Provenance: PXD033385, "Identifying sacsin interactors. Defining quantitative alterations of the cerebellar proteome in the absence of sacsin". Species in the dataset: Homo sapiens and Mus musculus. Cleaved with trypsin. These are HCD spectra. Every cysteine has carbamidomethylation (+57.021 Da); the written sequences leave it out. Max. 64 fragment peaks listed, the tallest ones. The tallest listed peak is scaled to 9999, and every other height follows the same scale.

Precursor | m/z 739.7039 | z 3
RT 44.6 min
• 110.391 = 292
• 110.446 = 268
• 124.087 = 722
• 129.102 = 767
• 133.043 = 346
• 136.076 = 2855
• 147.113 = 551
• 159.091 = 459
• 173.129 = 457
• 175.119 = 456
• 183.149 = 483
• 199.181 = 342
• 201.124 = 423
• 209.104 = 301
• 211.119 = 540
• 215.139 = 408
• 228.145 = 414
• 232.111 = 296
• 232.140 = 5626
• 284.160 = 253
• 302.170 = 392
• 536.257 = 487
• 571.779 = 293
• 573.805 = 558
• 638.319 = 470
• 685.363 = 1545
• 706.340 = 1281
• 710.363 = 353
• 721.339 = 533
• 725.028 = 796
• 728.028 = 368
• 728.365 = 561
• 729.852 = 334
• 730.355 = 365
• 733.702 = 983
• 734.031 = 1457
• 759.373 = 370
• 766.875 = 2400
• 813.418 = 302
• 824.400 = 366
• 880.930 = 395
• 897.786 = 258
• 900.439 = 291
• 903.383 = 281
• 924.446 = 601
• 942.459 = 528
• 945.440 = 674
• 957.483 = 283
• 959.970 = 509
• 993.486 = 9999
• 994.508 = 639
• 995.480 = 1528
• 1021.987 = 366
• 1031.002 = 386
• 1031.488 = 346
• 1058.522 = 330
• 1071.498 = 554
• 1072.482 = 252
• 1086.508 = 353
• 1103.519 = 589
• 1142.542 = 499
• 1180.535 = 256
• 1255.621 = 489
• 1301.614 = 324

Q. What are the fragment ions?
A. b19++ (993.486); y2 (232.140); y14++ (766.875); b7 (685.363); y19++ (995.480); prec-NH3+++ (734.031); prec-H2O+++ (733.702); y8-NH3 (945.440); y17++ (924.446); y10++ (573.805); b11 (1071.498); b2-NH3 (211.119); b10 (942.459); y18++ (959.970); b12 (1142.542); b13 (1255.621); b11++ (536.257); y11++ (638.319); imm. W (159.091); internal-SL-CO (173.129); y1 (175.119); internal-SL (201.124); b2 (228.145); y16++ (880.930); y7-NH3 (759.373); y15++ (824.400); b20++ (1021.987); y13-NH3++ M+1 (730.355); y13-NH3++ (729.852); y9-NH3 (1058.522); b9 (813.418); b12++ (571.779); b17++ (900.439)

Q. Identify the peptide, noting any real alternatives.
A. ARAASLDGAEEALWTTRADGR [confident, 99%]

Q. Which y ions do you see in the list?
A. y1, y2, y10, y11, y14, y15, y16, y17, y18 and y19.